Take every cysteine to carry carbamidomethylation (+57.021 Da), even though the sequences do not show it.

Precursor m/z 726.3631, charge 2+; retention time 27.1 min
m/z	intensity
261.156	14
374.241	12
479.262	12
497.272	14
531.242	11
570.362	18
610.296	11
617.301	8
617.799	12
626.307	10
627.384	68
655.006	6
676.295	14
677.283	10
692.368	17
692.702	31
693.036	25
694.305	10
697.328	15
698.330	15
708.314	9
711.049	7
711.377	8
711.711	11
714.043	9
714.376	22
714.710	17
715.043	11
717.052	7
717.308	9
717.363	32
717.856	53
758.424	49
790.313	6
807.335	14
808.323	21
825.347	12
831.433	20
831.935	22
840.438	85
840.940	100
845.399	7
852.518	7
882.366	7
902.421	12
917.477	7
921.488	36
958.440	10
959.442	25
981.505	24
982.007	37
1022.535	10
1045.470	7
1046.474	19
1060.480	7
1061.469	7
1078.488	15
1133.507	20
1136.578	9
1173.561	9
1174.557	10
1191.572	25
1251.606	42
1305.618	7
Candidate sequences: {"TVDNTYMGPVINK": "firm"}
Mods: none; Elemental formula: C63H102N16O21S; Calculated monoisotopic mass: 1450.7126 Da; Error: -0.7 ppm; Intensity explained: 45%; Bond coverage: 10 of 12; Cleavage: one end was not made by the enzyme
Fragment annotation:
| m/z | ion |
|---|---|
| 261.16 | y2 |
| 374.24 | y3 |
| 531.24 | b5 |
| 570.36 | y5 |
| 617.30 | y11-H2O++ |
| 617.80 | y11-NH3++ |
| 626.31 | y11++ |
| 627.38 | y6 |
| 676.30 | b6-H2O |
| 677.28 | b6-NH3 |
| 694.31 | b6 |
| 717.36 | parent-H2O++ |
| 717.86 | parent-NH3++ |
| 758.42 | y7 |
| 807.34 | b7-H2O |
| 808.32 | b7-NH3 |
| 825.35 | b7 |
| 882.37 | b8 |
| 921.49 | y8 |
| 1022.54 | y9 |
| 1060.48 | b10-H2O |
| 1061.47 | b10-NH3 |
| 1078.49 | b10 |
| 1136.58 | y10 |
| 1173.56 | b11-H2O |
| 1174.56 | b11-NH3 |
| 1191.57 | b11 |
| 1251.61 | y11 |
| 1305.62 | b12 |

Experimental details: The origin of the sample is Staphylococcus aureus. The peptides result from digestion with trypsin. Fragment spectra were generated by CID and measured on LTQ Orbitrap.